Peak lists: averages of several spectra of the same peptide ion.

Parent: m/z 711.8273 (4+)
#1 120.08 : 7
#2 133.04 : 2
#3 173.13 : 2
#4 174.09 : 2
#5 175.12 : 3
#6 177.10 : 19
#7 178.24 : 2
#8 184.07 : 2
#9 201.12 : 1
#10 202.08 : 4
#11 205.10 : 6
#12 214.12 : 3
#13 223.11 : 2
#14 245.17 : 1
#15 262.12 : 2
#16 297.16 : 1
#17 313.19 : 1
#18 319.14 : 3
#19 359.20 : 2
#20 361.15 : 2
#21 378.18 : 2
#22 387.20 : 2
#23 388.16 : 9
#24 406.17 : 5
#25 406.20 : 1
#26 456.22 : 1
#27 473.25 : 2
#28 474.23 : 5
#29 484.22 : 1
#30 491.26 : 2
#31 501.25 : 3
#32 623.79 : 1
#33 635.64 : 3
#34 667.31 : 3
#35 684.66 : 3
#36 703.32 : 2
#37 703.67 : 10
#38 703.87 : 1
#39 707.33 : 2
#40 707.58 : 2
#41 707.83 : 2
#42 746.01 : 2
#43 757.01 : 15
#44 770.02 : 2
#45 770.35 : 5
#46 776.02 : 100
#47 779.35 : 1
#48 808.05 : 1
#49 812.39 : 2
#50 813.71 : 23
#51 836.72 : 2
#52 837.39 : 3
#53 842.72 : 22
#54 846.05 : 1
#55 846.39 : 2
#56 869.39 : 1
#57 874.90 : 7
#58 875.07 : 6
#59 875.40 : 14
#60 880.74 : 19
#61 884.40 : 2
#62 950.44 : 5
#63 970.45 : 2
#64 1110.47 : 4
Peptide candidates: {"GFNSIGC[Carbamidomethyl]GFRPGNFSC[Carbamidomethyl]VSAC[Carbamidomethyl]GPRPSR": "secure, 99%"}
PTMs: carbamidomethylation on C7, carbamidomethylation on C16 and carbamidomethylation on C20 | Elemental formula: C119H182N40O36S3 | Theoretical neutral mass: 2843.2803 Da | Order not shown by the fragments: G1-F2, P11-F14, C16-R23, P24-S25
Peak labels: y21(3+) 776.02, y22(3+) 813.71, y23(3+) 842.72, y24(3+) 880.74, a2 177.10, y20(3+) 757.01, y16(2+) isotope 875.40, y19(3+) 703.67, b4-H2O 388.16, immonium F 120.08, y16(2+) 874.90, b2 205.10, b4 406.17, int(NS) 202.08, y12(2+) 667.31, y17(3+) 635.64, y1 175.12, b5-H2O 501.25, b3 319.14, y18(3+) 684.66, parent-NH3(4+) 707.58, parent-NH3(4+) isotope 707.83, int(NS-H2O) 184.07, int(SI-CO) 173.13, parent-H2O(4+) 707.33, y3 359.20, y7-NH3 812.39, immonium C(cam) 133.04, a4 378.18, int(NS-CO) 174.09, int(FN) 262.12, y9-NH3 970.45, int(SI) 201.12, y7-H2O(2+) 406.20, y11(2+) 623.79

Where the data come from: The origin of the sample is Homo sapiens. Fragmentation was done with HCD.